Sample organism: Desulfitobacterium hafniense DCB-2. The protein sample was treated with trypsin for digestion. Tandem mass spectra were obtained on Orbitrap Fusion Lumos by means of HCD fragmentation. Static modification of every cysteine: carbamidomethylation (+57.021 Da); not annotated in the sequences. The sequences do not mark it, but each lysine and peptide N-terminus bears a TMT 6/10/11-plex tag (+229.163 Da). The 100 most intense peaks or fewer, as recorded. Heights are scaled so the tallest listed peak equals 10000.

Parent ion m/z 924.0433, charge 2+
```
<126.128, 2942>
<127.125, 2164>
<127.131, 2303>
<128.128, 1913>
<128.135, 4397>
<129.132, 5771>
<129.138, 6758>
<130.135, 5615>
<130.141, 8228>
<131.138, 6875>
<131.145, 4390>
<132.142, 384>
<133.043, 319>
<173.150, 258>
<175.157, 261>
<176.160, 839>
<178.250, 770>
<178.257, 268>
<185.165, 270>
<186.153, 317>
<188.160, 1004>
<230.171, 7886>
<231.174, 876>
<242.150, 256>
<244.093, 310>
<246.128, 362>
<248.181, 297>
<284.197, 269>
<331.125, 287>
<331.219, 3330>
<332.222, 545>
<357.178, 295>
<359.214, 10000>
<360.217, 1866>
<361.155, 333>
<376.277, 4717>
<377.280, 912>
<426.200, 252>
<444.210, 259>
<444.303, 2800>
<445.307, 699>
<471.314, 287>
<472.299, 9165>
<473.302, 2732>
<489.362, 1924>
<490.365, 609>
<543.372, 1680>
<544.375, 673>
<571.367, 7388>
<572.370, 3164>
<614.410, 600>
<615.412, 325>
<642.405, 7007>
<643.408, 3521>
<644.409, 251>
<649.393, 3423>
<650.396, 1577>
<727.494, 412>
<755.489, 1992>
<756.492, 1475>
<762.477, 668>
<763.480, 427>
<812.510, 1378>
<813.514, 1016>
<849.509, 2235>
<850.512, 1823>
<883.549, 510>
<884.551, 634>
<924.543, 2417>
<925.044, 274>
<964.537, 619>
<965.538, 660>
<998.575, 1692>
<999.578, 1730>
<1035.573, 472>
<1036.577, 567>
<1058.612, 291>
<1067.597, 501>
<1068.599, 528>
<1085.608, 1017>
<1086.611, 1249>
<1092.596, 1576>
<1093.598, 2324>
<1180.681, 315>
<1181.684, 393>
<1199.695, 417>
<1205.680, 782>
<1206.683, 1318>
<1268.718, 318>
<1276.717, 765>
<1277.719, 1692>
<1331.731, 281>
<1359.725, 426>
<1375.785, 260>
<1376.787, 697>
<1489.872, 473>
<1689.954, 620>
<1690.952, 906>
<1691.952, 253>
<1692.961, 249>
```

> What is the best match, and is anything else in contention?
ELVALGADSICIK [0.99]

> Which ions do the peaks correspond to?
[(126.128, "reporter ion"), (127.125, "reporter ion"), (127.131, "reporter ion"), (128.128, "reporter ion"), (128.135, "reporter ion"), (129.132, "reporter ion"), (129.138, "reporter ion"), (130.135, "reporter ion"), (130.141, "reporter ion"), (131.138, "reporter ion"), (131.145, "reporter ion"), (132.142, "reporter ion 13C"), (133.043, "imm. C(cam)"), (230.171, "intact tag"), (231.174, "intact tag 13C"), (242.150, "int(ALG)"), (244.093, "int(GAD)"), (284.197, "int(LVA)"), (331.125, "int(GADS)"), (331.219, "a1"), (332.222, "a1 13C"), (357.178, "int(LGAD)"), (359.214, "b1"), (360.217, "b1 13C"), (361.155, "int(SIC)"), (376.277, "y1"), (377.280, "y1 13C"), (444.303, "a2"), (445.307, "a2 13C"), (472.299, "b2"), (473.302, "b2 13C"), (489.362, "y2"), (490.365, "y2 13C"), (543.372, "a3"), (544.375, "a3 13C"), (571.367, "b3"), (572.370, "b3 13C"), (614.410, "a4"), (615.412, "a4 13C"), (642.405, "b4"), (643.408, "b4 13C"), (644.409, "b4 13C2"), (649.393, "y3"), (650.396, "y3 13C"), (727.494, "a5"), (755.489, "b5"), (756.492, "b5 13C"), (762.477, "y4"), (763.480, "y4 13C"), (812.510, "b6"), (813.514, "b6 13C"), (849.509, "y5"), (850.512, "y5 13C"), (883.549, "b7"), (964.537, "y6"), (965.538, "y6 13C"), (998.575, "b8"), (999.578, "b8 13C"), (1035.573, "y7"), (1036.577, "y7 13C"), (1067.597, "b9-H2O"), (1068.599, "b9-H2O 13C"), (1085.608, "b9"), (1086.611, "b9 13C"), (1092.596, "y8"), (1180.681, "b10-H2O"), (1181.684, "b10-H2O 13C"), (1205.680, "y9"), (1276.717, "y10"), (1375.785, "y11")]

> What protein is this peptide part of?
Acetyl-CoA carboxylase, biotin carboxyl carrier protein (Dhaf_3508, B8FQ65), residues 162 to 174.

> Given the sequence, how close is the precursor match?
From the calculated m/z, 924.0393, an error of +4.4 ppm follows.

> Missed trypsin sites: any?
No missed sites.